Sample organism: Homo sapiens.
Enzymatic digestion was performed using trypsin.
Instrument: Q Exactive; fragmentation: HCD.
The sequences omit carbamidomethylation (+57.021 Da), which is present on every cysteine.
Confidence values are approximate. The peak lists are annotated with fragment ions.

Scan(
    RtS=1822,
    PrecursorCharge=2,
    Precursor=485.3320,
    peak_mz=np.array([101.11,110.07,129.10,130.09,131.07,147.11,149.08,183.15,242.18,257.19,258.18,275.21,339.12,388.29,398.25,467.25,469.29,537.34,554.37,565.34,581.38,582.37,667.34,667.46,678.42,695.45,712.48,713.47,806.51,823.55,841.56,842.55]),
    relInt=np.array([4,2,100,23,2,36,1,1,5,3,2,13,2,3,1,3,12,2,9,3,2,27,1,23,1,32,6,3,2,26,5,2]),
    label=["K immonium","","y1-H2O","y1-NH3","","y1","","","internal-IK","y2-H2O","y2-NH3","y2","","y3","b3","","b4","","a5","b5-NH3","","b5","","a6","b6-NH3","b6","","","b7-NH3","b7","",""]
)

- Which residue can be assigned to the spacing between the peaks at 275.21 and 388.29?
  The two peaks differ by 113.08; this matches leucine or isoleucine (L/I), residue mass 113.08.

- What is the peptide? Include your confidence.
    RLQAIIKK, 0.99

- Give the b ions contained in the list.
  b3, b4, b5, b6 and b7.

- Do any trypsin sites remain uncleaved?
  After R1 and K7; 2 in total.